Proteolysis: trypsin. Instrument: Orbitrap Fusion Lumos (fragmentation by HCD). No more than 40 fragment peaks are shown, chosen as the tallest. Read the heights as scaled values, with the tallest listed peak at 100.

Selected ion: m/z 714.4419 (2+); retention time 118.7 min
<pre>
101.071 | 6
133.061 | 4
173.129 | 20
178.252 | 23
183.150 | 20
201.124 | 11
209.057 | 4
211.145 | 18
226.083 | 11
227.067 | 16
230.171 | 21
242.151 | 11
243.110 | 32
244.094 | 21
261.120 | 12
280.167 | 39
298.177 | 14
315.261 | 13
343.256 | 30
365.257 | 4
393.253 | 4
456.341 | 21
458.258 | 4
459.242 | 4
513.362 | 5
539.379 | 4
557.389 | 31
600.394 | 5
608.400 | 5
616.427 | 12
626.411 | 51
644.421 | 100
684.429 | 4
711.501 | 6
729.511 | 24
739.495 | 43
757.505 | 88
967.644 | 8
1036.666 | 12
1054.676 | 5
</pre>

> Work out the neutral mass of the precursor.
Using (m/z − 1.00728) × 2, the mass is 1426.869 Da.

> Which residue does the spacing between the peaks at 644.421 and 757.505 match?
Taking the difference yields 113.084, in agreement with leucine or isoleucine (L/I), residue mass 113.084.

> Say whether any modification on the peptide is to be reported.
Yes, the peptide has a TMT 6/10/11-plex tag on the N-terminus.

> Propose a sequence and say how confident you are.
(tmt)-IITSIPLSLQN (0.99)

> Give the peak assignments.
{"101.071": "immonium Q", "133.061": "y1", "173.129": "SI-CO internal", "183.150": "IP-CO internal", "201.124": "SI internal", "211.145": "IP internal", "230.171": "cleaved tag", "242.151": "LQ internal", "243.110": "y2-H2O", "244.094": "y2-NH3", "261.120": "y2", "280.167": "SIP-H2O internal", "298.177": "SIP internal", "315.261": "a1", "343.256": "b1", "456.341": "b2", "539.379": "b3-H2O", "557.389": "b3", "616.427": "a4", "626.411": "b4-H2O", "644.421": "b4", "729.511": "a5", "739.495": "b5-H2O", "757.505": "b5", "967.644": "b7", "1036.666": "b8-H2O", "1054.676": "b8"}

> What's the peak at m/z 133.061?
You are looking at y1 at m/z 133.061, which corresponds to the last residue (N), charge 1+.